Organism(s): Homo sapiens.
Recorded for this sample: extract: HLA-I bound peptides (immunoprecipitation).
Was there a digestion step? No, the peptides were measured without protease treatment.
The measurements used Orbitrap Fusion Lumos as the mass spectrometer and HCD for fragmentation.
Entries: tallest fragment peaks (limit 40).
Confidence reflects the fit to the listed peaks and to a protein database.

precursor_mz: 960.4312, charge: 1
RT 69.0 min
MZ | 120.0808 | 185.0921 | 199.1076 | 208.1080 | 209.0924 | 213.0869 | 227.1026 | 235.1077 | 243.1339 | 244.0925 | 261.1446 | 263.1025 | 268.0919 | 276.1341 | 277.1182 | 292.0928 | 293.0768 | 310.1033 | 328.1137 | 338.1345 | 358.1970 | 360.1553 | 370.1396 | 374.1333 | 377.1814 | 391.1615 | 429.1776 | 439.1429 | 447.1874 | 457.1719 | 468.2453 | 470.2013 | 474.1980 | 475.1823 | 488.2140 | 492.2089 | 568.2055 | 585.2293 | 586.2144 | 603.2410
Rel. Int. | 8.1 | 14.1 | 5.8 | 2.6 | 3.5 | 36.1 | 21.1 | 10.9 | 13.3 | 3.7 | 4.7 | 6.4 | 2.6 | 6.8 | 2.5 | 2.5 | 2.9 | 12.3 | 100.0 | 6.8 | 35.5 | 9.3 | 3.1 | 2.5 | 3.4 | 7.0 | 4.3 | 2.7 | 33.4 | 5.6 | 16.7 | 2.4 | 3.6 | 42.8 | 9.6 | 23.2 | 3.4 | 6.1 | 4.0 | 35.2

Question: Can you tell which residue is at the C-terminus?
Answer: Leucine or isoleucine (L/I)

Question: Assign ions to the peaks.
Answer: {"y2 +EL": 261.1446, "y3 +P": 358.1970, "b2 +DP": 213.0869, "b3 +D": 328.1137, "b4 +F": 475.1823, "b5 +Q": 603.2410, "y2-18": 243.1339, "y4-18": 468.2453, "b4-18": 457.1719, "b5-18": 585.2293, "b5-17": 586.2144, "a2": 185.0921, "a4": 447.1874, "internal PE-28": 199.1076, "internal PE-18": 209.0924, "internal PE": 227.1026, "internal DF-28": 235.1077, "internal DF": 263.1025, "internal FQ": 276.1341, "internal PDF": 360.1553, "internal DFQ": 391.1615, "internal PDFQ": 488.2140, "Imm-F": 120.0808}

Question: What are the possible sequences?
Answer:
#1 DPDFQPEL (99%)

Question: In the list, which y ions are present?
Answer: y2 and y3.

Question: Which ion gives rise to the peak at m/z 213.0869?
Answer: m/z 213.0869 is b2: the first 2 residues (DP), charge 1+.

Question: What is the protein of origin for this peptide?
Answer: Thioredoxin-like protein 1 (TXNL1, O43396), residues 10 to 17.

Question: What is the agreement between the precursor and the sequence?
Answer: Theoretical m/z = 960.4309, thus error = +0.3 ppm.